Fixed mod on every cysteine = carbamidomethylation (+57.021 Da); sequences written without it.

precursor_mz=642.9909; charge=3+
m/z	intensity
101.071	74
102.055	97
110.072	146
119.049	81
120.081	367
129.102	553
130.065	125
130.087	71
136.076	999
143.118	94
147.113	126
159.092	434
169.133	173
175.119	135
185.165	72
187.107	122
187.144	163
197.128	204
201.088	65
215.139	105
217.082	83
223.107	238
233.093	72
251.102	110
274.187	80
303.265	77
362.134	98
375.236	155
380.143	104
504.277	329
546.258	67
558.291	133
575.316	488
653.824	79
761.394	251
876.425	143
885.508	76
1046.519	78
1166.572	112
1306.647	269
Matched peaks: {"immonium Y": 136.076, "y5": 575.316, "immonium W": 159.092, "y4": 504.277, "y11": 1306.647, "y6": 761.394, "a2": 223.107, "y3": 375.236, "y7": 876.425, "y1": 175.119, "y5-17": 558.291, "b10": 1166.572, "b2": 251.102, "b3": 380.143, "b3-18": 362.134, "immonium E": 102.055, "SE internal": 217.082, "y11(2+)": 653.824, "y9": 1046.519, "b2-18": 233.093, "PYGLD internal": 546.258, "AE internal": 201.088}
Putative peptide: YSEIKPYGLDWAELSR (prob. 99%)
Modifications: none
Theoretical neutral mass: 1925.9523 Da
Mass error: -0.8 ppm
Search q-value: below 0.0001
Source protein: Astrotactin-1 (ASTN1, O14525)
Residues whose order the peaks leave open: Y1-S2, I4-K5, P6-Y7, G8-L9, L14-S15

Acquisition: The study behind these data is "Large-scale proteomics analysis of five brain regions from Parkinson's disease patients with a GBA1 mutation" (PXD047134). The sample was sourced from Homo sapiens. Sample conditions: material: brain tissue; clinical group: idiopathic Parkinson's disease. Proteins were proteolysed with trypsin. Instrument used: Q Exactive HF. Fragmentation used: HCD.